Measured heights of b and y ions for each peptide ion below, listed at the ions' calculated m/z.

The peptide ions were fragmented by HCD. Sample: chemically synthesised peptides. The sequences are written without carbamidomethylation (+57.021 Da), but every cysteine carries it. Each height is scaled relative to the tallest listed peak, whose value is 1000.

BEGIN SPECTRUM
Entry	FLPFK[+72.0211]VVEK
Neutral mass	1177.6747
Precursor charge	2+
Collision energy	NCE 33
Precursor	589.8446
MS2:
	147.113 = 106 (y1+)
	261.160 = 113 (b2+)
	276.155 = 69 (y2+)
	375.224 = 88 (y3+)
	411.242 = 23 (y6++)
	459.768 = 1000 (y7++)
	474.292 = 127 (y4+)
	516.310 = 50 (y8++)
	674.408 = 277 (y5+)
	804.465 = 6 (b6+)
	821.477 = 350 (y6+)
	918.529 = 744 (y7+)
END SPECTRUM

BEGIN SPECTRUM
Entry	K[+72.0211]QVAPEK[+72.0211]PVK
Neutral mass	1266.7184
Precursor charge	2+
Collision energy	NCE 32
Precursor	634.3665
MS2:
	147.113 = 431 (y1+)
	246.181 = 36 (y2+)
	329.182 = 980 (b2+)
	336.700 = 37 (y5++)
	343.234 = 560 (y3+)
	363.195 = 75 (b6++)
	428.250 = 751 (b3+)
	499.287 = 104 (b4+)
	511.779 = 11 (b8++)
	543.350 = 209 (y4+)
	561.314 = 46 (b9++)
	769.445 = 1000 (y6+)
	840.483 = 807 (y7+)
	925.499 = 9 (b7+)
	939.551 = 967 (y8+)
	1067.609 = 160 (y9+)
END SPECTRUM

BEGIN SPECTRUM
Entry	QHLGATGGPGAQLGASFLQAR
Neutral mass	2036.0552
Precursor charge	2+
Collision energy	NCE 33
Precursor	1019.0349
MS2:
	175.119 = 678 (y1+)
	246.156 = 130 (y2+)
	266.125 = 646 (b2+)
	374.215 = 140 (y3+)
	379.209 = 553 (b3+)
	436.230 = 55 (b4+)
	487.299 = 134 (y4+)
	507.267 = 148 (b5+)
	608.315 = 43 (b6+)
	634.367 = 105 (y5+)
	658.359 = 73 (y13++)
	721.399 = 213 (y6+)
	722.358 = 58 (b8+)
	792.436 = 81 (y7+)
	832.431 = 41 (b18++)
	849.458 = 537 (y8+)
	947.469 = 58 (b11+)
	955.006 = 167 (y20++)
	962.542 = 412 (y9+)
	1090.600 = 362 (y10+)
	1161.637 = 183 (y11+)
	1218.659 = 108 (y12+)
	1315.712 = 893 (y13+)
	1372.733 = 495 (y14+)
	1429.755 = 1000 (y15+)
	1530.802 = 833 (y16+)
	1601.839 = 256 (y17+)
	1658.861 = 967 (y18+)
	1771.945 = 514 (y19+)
END SPECTRUM

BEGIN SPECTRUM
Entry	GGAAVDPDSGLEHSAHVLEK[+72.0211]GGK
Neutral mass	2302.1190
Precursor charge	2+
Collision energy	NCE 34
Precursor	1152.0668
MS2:
	147.113 = 93 (y1+)
	186.087 = 520 (b3+)
	204.134 = 97 (y2+)
	257.124 = 1000 (b4+)
	261.156 = 458 (y3+)
	356.193 = 243 (b5+)
	461.272 = 633 (y4+)
	471.220 = 107 (b6+)
	590.314 = 331 (y5+)
	703.398 = 391 (y6+)
	802.467 = 247 (y7+)
	810.921 = 265 (y15++)
	916.961 = 723 (y17++)
	939.526 = 293 (y8+)
	1010.563 = 281 (y9+)
	1097.595 = 356 (y10+)
	1234.654 = 311 (y11+)
	1533.802 = 139 (y14+)
	1620.834 = 245 (y15+)
	1832.914 = 294 (y17+)
END SPECTRUM